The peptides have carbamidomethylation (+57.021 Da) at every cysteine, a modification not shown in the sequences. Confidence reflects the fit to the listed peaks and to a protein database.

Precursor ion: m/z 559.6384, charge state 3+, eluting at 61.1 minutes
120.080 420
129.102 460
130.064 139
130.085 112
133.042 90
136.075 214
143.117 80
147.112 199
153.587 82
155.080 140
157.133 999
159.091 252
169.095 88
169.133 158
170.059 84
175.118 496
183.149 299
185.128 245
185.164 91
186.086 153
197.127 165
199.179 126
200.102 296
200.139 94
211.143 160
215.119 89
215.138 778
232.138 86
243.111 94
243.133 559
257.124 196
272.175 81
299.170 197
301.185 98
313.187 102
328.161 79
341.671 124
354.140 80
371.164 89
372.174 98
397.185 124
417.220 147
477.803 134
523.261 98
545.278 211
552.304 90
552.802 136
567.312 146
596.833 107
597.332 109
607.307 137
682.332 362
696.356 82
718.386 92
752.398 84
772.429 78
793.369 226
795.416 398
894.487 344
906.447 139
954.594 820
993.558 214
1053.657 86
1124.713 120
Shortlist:
1. LEELAQVVLHQANGR (0.99)
Elemental formula: C72H121N23O23 | Monoisotopic mass: 1675.9006 Da | Error: -4.3 ppm | Intensity explained: 35% | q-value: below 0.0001 | Precursor neutral mass: 1675.893 Da | Residues whose order the peaks leave open: L1-E2, A5-Q6, A12-N13
Peak assignments: 175.118 -> y1, 232.138 -> y2, 417.220 -> y4, 545.278 -> y5, 682.332 -> y6, 341.671 -> y6++, 795.416 -> y7, 894.487 -> y8, 993.558 -> y9, 596.833 -> y11++, 243.133 -> b2, 372.174 -> b3, 552.802 -> y10-NH3++, 215.138 -> a2, 299.170 -> AQV internal, 313.187 -> LAQ internal, 371.164 -> QANG internal, 597.332 -> y11++ isotope

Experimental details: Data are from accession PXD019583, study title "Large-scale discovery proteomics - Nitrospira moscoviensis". The analysed material came from Nitrospira moscoviensis. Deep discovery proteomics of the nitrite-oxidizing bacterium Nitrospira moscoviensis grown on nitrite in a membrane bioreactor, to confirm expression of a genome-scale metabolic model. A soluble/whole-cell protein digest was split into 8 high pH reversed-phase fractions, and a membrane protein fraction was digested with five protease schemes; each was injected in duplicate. Sample conditions: run type: fraction series; strain: M-1; genome: NZ_CP011801.1; material: cells; medium: NOB mineral salts medium with nitrite; setting: membrane bioreactor, steady state; extract: soluble protein fraction, high pH reversed-phase fractionated; fraction: high pH fraction 6. Proteins were subjected to digestion with trypsin. These spectra were measured on Q Exactive.